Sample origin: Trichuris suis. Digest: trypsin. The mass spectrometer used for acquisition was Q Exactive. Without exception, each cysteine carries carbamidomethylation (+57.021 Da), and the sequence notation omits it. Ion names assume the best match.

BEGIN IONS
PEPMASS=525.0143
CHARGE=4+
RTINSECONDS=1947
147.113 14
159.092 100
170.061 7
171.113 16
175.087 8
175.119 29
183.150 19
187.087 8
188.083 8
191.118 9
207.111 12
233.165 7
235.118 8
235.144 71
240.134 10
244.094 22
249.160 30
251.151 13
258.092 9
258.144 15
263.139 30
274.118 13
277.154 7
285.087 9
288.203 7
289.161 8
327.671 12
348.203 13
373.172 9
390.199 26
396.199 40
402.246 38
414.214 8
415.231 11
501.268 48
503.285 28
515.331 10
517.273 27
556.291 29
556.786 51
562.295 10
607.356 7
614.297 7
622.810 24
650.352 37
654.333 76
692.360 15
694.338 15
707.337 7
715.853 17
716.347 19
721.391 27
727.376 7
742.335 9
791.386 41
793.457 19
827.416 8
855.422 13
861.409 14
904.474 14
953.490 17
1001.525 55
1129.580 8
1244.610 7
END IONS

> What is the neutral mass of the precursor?
By the relation M = (m/z − 1.00728) × 4, M is 2096.028 Da.

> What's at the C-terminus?
That is arginine (R).

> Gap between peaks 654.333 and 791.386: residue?
The separation is 137.053, consistent with histidine (H) at residue mass 137.059.

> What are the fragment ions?
159.092 is W immonium, 171.113 is internal-IG, 175.119 is y(1), 235.144 is a(2), 240.134 is internal-IGS-H2O, 244.094 is internal-DQ, 249.160 is internal-YI-CO, 251.151 is internal-LH, 258.144 is internal-IGS, 263.139 is b(2), 277.154 is internal-YI, 289.161 is y(2), 327.671 is y(5)^2, 348.203 is internal-PLH, 396.199 is y(6)^2, 402.246 is y(3), 415.231 is b(4)-H2O, 501.268 is y(8)^2, 517.273 is y(4), 556.291 is y(9)-H2O^2, 556.786 is y(9)-NH3^2, 614.297 is y(10)-NH3^2, 622.810 is y(10)^2, 654.333 is y(5), 707.337 is y(11)-NH3^2, 715.853 is y(11)^2, 791.386 is y(6), 861.409 is y(14)^2, 904.474 is y(7), 1001.525 is y(8), 1129.580 is y(9), 1244.610 is y(10)

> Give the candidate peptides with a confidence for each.
VYIGSFWDQPLHHDINR, 99%